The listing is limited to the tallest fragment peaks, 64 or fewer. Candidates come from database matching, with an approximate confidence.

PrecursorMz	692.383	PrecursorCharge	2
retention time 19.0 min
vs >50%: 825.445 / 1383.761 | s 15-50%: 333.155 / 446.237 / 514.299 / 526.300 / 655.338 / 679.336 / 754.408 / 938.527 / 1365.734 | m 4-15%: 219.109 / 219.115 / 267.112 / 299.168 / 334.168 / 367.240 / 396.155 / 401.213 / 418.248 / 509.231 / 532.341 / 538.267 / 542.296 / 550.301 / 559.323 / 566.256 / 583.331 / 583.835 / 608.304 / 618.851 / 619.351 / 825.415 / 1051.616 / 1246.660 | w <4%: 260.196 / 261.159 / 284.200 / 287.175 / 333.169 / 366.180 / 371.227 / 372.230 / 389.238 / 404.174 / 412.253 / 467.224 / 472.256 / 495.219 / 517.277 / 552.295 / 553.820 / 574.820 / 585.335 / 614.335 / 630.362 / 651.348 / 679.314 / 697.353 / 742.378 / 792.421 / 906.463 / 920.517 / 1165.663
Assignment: FANLLAVEHELK (0.99)
Modified residues: none; Chemical formula: C64H102N16O18; Share of listed intensity explained: 70%; Cleavages seen: 10 of 11; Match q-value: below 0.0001; From protein: Glycosyltransferase (Amuc_0944, B2UQP1); Residues: 156-167; Neutral mass: 1382.751 Da; Order not fixed by the main ion series: L11-K12
Ion assignments:
  260.20 y2
  389.24 y3
  526.30 y4
  655.34 y5
  754.41 y6
  825.45 y7
  938.53 y8
  1051.62 y9
  1165.66 y10
  583.33 y10(2+)
  618.85 y11(2+)
  219.12 b2
  333.16 b3
  446.24 b4
  559.32 b5
  630.36 b6
  371.23 y3-H2O
  920.52 y8-H2O
  574.82 y10-NH3(2+)
  542.30 b5-NH3
  418.25 a4
  1383.76 prec
  299.17 int. ANL
  412.25 int. ANLL
  495.22 int. VEHE
  509.23 int. EHEL
  583.84 y10(2+) 13C

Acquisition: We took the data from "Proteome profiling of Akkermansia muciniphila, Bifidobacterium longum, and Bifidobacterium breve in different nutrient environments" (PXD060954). The sample was prepared from Akkermansia muciniphila ATCC BAA-835. Recorded for this sample: strain: ATCC BAA-835; treatment: monoculture; medium: BHI base medium; material: cell pellet; time: 24 h. Protein cleavage by trypsin. Instrument of acquisition: timsTOF Pro.